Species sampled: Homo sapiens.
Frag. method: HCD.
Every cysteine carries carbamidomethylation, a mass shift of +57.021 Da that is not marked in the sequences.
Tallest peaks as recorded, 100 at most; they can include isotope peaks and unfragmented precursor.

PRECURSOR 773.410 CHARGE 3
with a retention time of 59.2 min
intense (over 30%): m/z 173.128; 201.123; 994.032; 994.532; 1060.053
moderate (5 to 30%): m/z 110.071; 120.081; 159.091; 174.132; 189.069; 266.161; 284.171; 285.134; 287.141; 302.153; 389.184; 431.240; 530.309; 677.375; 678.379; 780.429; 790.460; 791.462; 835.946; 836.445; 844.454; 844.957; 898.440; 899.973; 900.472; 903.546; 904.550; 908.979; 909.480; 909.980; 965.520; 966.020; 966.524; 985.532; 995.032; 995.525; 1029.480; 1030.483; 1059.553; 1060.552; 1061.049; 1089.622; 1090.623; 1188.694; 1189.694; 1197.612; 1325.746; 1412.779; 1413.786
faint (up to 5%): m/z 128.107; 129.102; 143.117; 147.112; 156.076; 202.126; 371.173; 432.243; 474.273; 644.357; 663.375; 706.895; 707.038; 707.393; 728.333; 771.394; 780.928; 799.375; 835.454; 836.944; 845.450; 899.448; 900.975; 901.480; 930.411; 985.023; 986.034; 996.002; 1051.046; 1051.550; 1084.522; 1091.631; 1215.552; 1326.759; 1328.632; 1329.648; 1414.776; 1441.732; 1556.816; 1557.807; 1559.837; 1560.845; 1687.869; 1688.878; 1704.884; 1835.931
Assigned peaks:
110.071  immonium H
120.081  immonium F
129.102  y1-H2O
147.112  y1
159.091  immonium W
173.128  a2
174.132  a2+i
189.069  internal MG
201.123  b2
202.126  b2+i
266.161  y2-H2O
284.171  y2
285.134  internal FH
302.153  internal LMG
371.173  b4-H2O
389.184  b4
431.240  y3
432.243  y3+i
530.309  y4
663.375  y10^2
677.375  y5
678.379  y5+i
706.895  y11^2
707.393  y11^2+i
780.429  y12^2
780.928  y12^2+i
790.460  y6
791.462  y6+i
835.454  y13-H2O^2
835.946  y13-NH3^2
836.445  y13-NH3^2+i
836.944  y13-NH3^2+2i
844.454  y13^2
844.957  y13^2+i
899.973  y14-H2O^2
900.472  y14-NH3^2
900.975  y14-NH3^2+i
901.480  y14-NH3^2+2i
903.546  y7
904.550  y7+i
908.979  y14^2
909.480  y14^2+i
909.980  y14^2+2i
965.520  y15^2
966.020  y15^2+i
966.524  y15^2+2i
985.023  y16-H2O^2
985.532  y16-H2O^2+i
986.034  y16-H2O^2+2i
994.032  y16^2
994.532  y16^2+i
995.032  y16^2+2i
1051.046  y17-NH3^2
1051.550  y17-NH3^2+i
1059.553  y17^2
1060.053  y17^2+i
1060.552  y17^2+2i
1061.049  y17^2+3i
1089.622  y8
1090.623  y8+i
1091.631  y8+2i
1188.694  y9
1189.694  y9+i
1325.746  y10
1326.759  y10+i
1412.779  y11
1413.786  y11+i
1559.837  y12
1560.845  y12+i
Ranking: {"SLMGLEQFSHVWILFVFHK": "almost certain"}
Modified residues: none; Chemical formula: C113H164N26O25S; Monoisotopic mass: 2317.2082 Da; Bond coverage: 17 of 18; Taxon: Homo sapiens; Precursor neutral mass: 2317.208 Da